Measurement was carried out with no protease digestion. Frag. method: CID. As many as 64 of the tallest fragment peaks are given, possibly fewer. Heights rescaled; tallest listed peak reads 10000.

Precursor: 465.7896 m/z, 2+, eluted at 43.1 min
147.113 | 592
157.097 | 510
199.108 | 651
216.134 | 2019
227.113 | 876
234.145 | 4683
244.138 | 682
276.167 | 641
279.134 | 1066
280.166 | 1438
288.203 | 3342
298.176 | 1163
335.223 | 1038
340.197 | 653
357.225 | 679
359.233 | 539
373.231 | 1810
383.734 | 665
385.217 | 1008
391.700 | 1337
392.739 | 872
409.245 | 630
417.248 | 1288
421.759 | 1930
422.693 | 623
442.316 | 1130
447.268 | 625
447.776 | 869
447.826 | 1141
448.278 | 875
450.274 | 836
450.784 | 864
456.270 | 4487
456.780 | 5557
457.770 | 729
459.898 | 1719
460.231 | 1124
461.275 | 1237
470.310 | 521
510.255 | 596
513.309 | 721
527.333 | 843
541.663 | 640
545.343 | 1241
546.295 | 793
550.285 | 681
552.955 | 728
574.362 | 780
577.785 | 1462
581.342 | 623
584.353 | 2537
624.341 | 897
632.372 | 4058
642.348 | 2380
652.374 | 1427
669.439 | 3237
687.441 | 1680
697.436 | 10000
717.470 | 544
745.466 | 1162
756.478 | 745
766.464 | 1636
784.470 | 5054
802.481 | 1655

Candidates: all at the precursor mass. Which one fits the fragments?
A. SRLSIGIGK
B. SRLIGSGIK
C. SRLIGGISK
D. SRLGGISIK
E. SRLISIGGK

Choice C (SRLIGGISK).

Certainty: firm
Fragment ions: 147.113 [y1]; 216.134 [y2-H2O]; 227.113 [b2-NH3]; 234.145 [y2]; 244.138 [b2]; 335.223 [y7-H2O^2]; 340.197 [b3-NH3]; 357.225 [b3]; 383.734 [b8-H2O^2]; 392.739 [b8^2]; 442.316 [a4]; 456.780 [parent-H2O^2]; 461.275 [y5]; 470.310 [b4]; 527.333 [b5]; 574.362 [y6]; 584.353 [b6]; 669.439 [y7-H2O]; 687.441 [y7]; 697.436 [b7]; 756.478 [a8]; 766.464 [b8-H2O]; 784.470 [b8]